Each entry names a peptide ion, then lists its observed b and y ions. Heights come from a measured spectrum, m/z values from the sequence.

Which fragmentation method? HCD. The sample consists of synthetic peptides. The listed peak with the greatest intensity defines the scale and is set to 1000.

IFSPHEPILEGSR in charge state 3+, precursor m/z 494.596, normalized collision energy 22
261.160 / 250 b2, 281.153 / 50 y5++, 319.172 / 90 y3, 348.192 / 30 b3, 356.177 / 40 b6++,
386.222 / 100 y7++, 448.215 / 160 y4, 461.245 / 40 b8++, 517.787 / 20 b9++, 519.272 / 460 y9++,
561.299 / 160 y5, 567.799 / 200 y10++, 611.315 / 1000 y11++, 654.335 / 50 b12++, 674.383 / 10 y6,
684.849 / 660 y12++, 711.346 / 40 b6, 771.436 / 140 y7, 808.399 / 10 b7, 900.479 / 20 y8,
921.483 / 60 b8, 1034.567 / 10 b9

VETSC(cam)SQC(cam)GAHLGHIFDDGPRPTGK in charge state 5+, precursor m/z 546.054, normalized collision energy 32
147.113 / 150 y1, 204.134 / 80 y2, 229.118 / 1000 b2, 328.198 / 50 y6++, 330.166 / 90 b3,
356.709 / 970 y7++, 402.235 / 110 y4, 414.222 / 400 y8++, 447.230 / 30 y12+++, 466.237 / 60 y13+++,
471.736 / 90 y9++, 503.932 / 30 y14+++, 545.270 / 400 y10++, 549.618 / 200 y15+++, 573.297 / 140 y16+++,
592.304 / 470 y17+++, 601.812 / 190 y11++, 645.648 / 590 y18+++, 655.389 / 100 y6, 670.341 / 90 y12++,
688.334 / 110 y19+++, 698.852 / 350 y13++, 712.410 / 470 y7, 717.345 / 650 y20+++, 755.394 / 220 y14++,
770.688 / 270 y21+++, 799.699 / 90 y22+++, 823.924 / 220 y15++, 827.437 / 200 y8, 859.442 / 40 y16++,
887.953 / 190 y17++, 942.464 / 260 y9, 967.968 / 310 y18++, 1075.513 / 100 y20++, 1089.532 / 350 y10,
1202.616 / 100 y11, 1396.697 / 30 y13

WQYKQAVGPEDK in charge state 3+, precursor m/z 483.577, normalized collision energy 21
147.113 / 30 y1, 244.621 / 50 y4++, 262.140 / 130 y2, 273.132 / 110 y5++, 315.145 / 210 b2,
322.666 / 80 y6++, 358.185 / 10 y7++, 367.685 / 30 b5++, 391.182 / 10 y3, 403.203 / 250 b6++,
422.214 / 30 y8++, 452.737 / 160 b7++, 481.248 / 60 b8++, 486.261 / 80 y9++, 488.235 / 240 y4,
545.257 / 1000 y5, 567.793 / 870 y10++, 594.296 / 40 b10++, 606.303 / 60 b4, 631.822 / 300 y11++,
644.325 / 280 y6, 651.809 / 30 b11++, 715.362 / 130 y7, 734.362 / 30 b5, 805.399 / 180 b6,
843.421 / 50 y8, 904.468 / 50 b7, 961.489 / 10 b8

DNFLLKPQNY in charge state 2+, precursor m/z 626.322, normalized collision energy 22
182.081 / 140 y1, 230.077 / 690 b2, 296.124 / 200 y2, 377.146 / 920 b3, 424.183 / 10 y3,
490.230 / 630 b4, 511.787 / 160 y8++, 521.235 / 530 y4, 535.785 / 70 b9++, 568.809 / 10 y9++,
603.314 / 450 b5, 649.330 / 790 y5, 731.409 / 40 b6, 762.414 / 1000 y6, 875.499 / 580 y7,
956.520 / 170 b8, 1022.567 / 220 y8, 1070.563 / 70 b9

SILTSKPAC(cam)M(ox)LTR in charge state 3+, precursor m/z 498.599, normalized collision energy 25
201.123 / 240 b2, 314.207 / 30 b3, 432.707 / 40 y7++, 496.754 / 60 y8++, 540.270 / 140 y9++,
590.794 / 400 y10++, 647.336 / 1000 y11++, 864.407 / 190 y7

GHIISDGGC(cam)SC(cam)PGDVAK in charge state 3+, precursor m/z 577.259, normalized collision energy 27
147.113 / 50 y1, 195.088 / 70 b2, 218.150 / 60 y2, 293.663 / 150 y6++, 308.172 / 100 b3,
317.218 / 50 y3, 340.672 / 40 b7++, 369.182 / 130 b8++, 373.679 / 70 y7++, 417.195 / 30 y8++,
421.256 / 80 b4, 432.245 / 20 y4, 449.198 / 60 b9++, 489.267 / 50 y5, 492.714 / 30 b10++,
497.210 / 50 y9++, 508.288 / 40 b5, 586.320 / 1000 y6, 623.315 / 60 b6, 680.336 / 80 b7,
737.358 / 260 b8, 746.350 / 210 y7, 833.382 / 350 y8, 897.388 / 110 b9, 984.420 / 70 b10,
993.413 / 20 y9, 1144.451 / 40 b11

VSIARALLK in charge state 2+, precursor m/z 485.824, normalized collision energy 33
147.113 / 620 y1, 187.108 / 210 b2, 260.197 / 240 y2, 299.687 / 40 b6++, 336.232 / 20 y6++,
356.229 / 20 b7++, 373.281 / 20 y3, 392.774 / 220 y7++, 436.290 / 500 y8++, 444.318 / 20 y4,
527.330 / 60 b5, 598.367 / 180 b6, 600.419 / 70 y5, 671.456 / 450 y6, 711.451 / 700 b7,
784.540 / 570 y7, 824.535 / 730 b8, 871.572 / 1000 y8

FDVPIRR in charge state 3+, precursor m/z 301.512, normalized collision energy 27
175.119 / 220 y1, 263.103 / 40 b2, 271.182 / 900 y4++, 320.716 / 1000 y5++, 331.220 / 20 y2,
378.230 / 650 y6++, 444.304 / 40 y3, 541.357 / 250 y4

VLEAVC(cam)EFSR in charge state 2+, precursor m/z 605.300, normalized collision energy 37
175.119 / 210 y1, 213.160 / 690 b2, 262.151 / 110 y2, 342.202 / 170 b3, 349.650 / 50 y5++,
399.184 / 10 y6++, 409.219 / 280 y3, 413.239 / 90 b4, 538.262 / 200 y4, 698.293 / 760 y5,
797.361 / 460 y6, 868.398 / 730 y7, 997.441 / 1000 y8, 1110.525 / 140 y9

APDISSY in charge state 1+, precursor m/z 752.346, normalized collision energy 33
169.097 / 120 b2, 182.081 / 150 y1, 269.113 / 50 y2, 284.124 / 1000 b3, 397.208 / 240 b4,
484.240 / 120 b5, 571.272 / 100 b6, 681.309 / 80 y6

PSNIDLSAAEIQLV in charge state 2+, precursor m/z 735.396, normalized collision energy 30
118.086 / 120 y1, 231.170 / 520 y2, 299.135 / 170 b3, 359.229 / 140 y3, 412.219 / 200 b4,
472.313 / 40 y4, 527.246 / 300 b5, 640.330 / 440 b6, 727.362 / 110 b7, 798.399 / 210 b8,
869.436 / 270 b9, 998.479 / 1000 b10, 1111.563 / 190 b11, 1239.622 / 160 b12

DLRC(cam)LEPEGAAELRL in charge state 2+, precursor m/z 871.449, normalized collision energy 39
132.102 / 40 y1, 229.118 / 280 b2, 288.203 / 700 y2, 385.219 / 390 b3, 401.287 / 770 y3,
442.718 / 50 b7++, 507.240 / 40 b8++, 530.330 / 60 y4, 535.750 / 190 b9++, 545.250 / 120 b4,
571.269 / 130 b10++, 601.367 / 50 y5, 606.788 / 20 b11++, 658.334 / 180 b5, 729.425 / 460 y7,
757.393 / 1000 y13++, 787.377 / 690 b6, 805.901 / 80 b14++, 813.935 / 780 y14++, 858.468 / 70 y8,
955.521 / 1000 y9, 1013.472 / 140 b8, 1070.494 / 100 b9, 1084.563 / 260 y10, 1141.531 / 100 b10,
1197.647 / 130 y11, 1212.568 / 100 b11, 1341.610 / 180 b12, 1357.678 / 120 y12

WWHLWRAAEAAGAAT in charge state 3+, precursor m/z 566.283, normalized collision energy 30
120.066 / 720 y1, 191.103 / 190 y2, 373.166 / 90 b2, 483.248 / 20 b6++, 510.225 / 220 b3,
518.767 / 30 b7++, 554.285 / 100 b8++, 618.807 / 260 b9++, 623.309 / 70 b4, 654.325 / 480 b10++,
689.844 / 260 b11++, 718.355 / 1000 b12++, 753.873 / 370 b13++, 789.392 / 60 b14++, 809.388 / 10 b5,
965.489 / 20 b6, 1107.563 / 30 b8, 1236.606 / 20 b9, 1307.643 / 20 b10, 1435.702 / 30 b12